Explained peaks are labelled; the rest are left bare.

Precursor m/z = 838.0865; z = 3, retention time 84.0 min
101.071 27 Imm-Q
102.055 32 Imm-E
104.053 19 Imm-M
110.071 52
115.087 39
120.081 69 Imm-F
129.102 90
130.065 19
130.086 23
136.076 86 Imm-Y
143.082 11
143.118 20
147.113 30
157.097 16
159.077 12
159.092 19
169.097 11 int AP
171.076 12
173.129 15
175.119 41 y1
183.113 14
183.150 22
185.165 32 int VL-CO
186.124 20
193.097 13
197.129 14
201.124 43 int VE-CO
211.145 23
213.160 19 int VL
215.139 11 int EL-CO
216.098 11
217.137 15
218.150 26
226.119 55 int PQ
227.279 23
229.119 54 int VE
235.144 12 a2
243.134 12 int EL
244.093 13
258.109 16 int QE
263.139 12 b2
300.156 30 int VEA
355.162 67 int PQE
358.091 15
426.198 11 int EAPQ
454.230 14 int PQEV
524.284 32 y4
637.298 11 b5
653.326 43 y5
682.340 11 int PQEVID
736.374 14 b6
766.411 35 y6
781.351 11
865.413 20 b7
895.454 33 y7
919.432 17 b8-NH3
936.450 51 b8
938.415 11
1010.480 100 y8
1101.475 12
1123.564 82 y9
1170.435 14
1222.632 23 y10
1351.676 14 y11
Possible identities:
1. YVLM[Oxidation]NVEAPQEVIDELETTFR (prob. 0.99)
Formula: C111H174N26O38S; Intensity explained: 65%; Cleavages seen: 14 of 20; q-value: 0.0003; Cleavage: one end was not made by the enzyme; Order not fixed by the main ion series: Y1-V2, L3-N5, P9-Q10, T18-F20

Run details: The protein sample was treated with trypsin for digestion. Peptides were fragmented with HCD.